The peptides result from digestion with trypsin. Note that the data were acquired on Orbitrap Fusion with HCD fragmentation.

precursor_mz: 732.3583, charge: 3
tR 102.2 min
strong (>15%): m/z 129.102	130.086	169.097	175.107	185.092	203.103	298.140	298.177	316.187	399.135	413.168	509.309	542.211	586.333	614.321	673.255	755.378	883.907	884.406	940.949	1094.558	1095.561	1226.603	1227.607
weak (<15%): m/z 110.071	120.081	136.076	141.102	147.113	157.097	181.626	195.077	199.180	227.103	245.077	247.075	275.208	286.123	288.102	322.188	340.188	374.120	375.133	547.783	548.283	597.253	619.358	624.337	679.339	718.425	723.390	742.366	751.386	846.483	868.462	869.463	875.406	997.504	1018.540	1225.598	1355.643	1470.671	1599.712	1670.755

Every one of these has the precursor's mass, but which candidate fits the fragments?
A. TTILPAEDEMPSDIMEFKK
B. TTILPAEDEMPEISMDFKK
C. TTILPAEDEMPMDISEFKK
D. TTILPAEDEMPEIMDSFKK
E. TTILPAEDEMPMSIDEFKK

Answer: D (TTILPAEDEMPEIMDSFKK).

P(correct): 99%
What each peak is: 120.081 (immonium F) | 129.102 (y1-H2O+) | 130.086 (y1-NH3+) | 147.113 (y1+) | 175.107 (a2+) | 185.092 (b2-H2O+) | 203.103 (b2+) | 275.208 (y2+) | 298.140 (int. PAE) | 298.177 (b3-H2O+) | 316.187 (b3+) | 340.188 (int. PEI) | 374.120 (int. EDE) | 413.168 (int. PAED) | 509.309 (y4+) | 542.211 (int. PAEDE) | 547.783 (y9++) | 624.337 (y5+) | 673.255 (int. PAEDEM) | 755.378 (y6+) | 868.462 (y7+) | 883.907 (y15++) | 997.504 (y8+) | 1094.558 (y9+) | 1095.561 (y9+ iso1) | 1225.598 (y10+)